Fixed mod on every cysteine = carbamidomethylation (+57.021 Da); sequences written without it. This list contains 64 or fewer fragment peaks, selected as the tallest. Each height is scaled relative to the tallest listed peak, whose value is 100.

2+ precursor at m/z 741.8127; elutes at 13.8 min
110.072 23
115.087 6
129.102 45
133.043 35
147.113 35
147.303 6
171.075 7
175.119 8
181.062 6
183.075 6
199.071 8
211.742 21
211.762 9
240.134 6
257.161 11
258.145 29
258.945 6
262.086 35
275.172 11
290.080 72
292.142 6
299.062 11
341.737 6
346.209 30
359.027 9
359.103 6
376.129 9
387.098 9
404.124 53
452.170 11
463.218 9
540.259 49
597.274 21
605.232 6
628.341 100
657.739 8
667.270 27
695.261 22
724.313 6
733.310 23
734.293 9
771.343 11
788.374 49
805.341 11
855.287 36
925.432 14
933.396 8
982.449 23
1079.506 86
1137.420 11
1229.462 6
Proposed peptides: {"CENPGHCPGQAQK": 0.99}
Modifications: only the fixed ones
Monoisotopic mass: 1481.6140 Da
Precursor mass error: -2.1 ppm
Share of listed intensity explained: 81%
Bonds covered: 9 of 12
Protein: Electron transfer protein (prdC, Q17ZZ2)
Protein's organism: Clostridioides difficile
Observed mass: 1481.611 Da
Order not fixed by the main ion series: C1-E2, P8-Q10
What each peak is: {"y1": 147.113, "y2": 275.172, "y3": 346.209, "y6": 628.341, "y7": 788.374, "y8": 925.432, "y8++": 463.218, "y9": 982.449, "y10": 1079.506, "y10++": 540.259, "y11++": 597.274, "b2": 290.080, "b3": 404.124, "b6": 695.261, "b7": 855.287, "b10": 1137.420, "y1-H2O": 129.102, "y2-H2O": 257.161, "y2-NH3": 258.145, "y7-NH3": 771.343, "b3-NH3": 387.098, "a1": 133.043, "a2": 262.086, "a3": 376.129, "precursor-NH3++": 733.310, "PGH internal": 292.142, "PGHC internal": 452.170, "immonium H": 110.072}

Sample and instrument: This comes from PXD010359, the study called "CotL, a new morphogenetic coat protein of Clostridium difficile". The sample originates from Clostridioides difficile 630. Conditions of this sample: strain: 630; material: spores; extract: total spore proteins, urea 8 M. Protease: trypsin. Note that the data were acquired on Q Exactive HF with HCD fragmentation.